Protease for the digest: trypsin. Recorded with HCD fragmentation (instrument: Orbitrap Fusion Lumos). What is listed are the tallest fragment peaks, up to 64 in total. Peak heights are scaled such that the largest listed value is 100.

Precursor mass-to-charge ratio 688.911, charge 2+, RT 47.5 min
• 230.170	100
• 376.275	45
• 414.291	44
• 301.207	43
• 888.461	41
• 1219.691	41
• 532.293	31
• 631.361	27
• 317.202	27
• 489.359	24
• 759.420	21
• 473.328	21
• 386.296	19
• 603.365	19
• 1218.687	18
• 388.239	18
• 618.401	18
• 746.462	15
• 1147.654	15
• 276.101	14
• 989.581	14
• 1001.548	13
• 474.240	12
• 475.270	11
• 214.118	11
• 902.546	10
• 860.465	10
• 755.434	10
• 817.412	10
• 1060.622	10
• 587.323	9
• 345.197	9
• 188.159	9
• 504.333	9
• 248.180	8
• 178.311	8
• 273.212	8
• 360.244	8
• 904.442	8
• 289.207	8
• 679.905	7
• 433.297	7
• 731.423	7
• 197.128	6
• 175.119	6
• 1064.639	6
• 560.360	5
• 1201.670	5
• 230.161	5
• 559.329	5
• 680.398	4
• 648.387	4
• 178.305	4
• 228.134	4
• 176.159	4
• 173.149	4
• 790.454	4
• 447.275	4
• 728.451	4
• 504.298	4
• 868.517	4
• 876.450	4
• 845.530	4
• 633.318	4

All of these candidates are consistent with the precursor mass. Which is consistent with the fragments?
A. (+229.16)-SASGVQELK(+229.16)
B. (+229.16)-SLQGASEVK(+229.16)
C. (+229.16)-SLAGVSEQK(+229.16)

Candidate A.

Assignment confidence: 99%
Annotation:
mz,ion
228.13,VQ internal
230.17,intact tag
289.21,a1
317.20,b1
360.24,a2
376.28,y1
388.24,b2
447.28,a3
475.27,b3
489.36,y2
504.30,a4
532.29,b4
603.37,a5
618.40,y3
631.36,b5
679.91,precursor-H2O^2+
680.40,precursor-NH3^2+
728.45,y4-H2O
731.42,a6
746.46,y4
759.42,b6
845.53,y5
860.47,a7
888.46,b7
902.55,y6
989.58,y7
1001.55,b8
1060.62,y8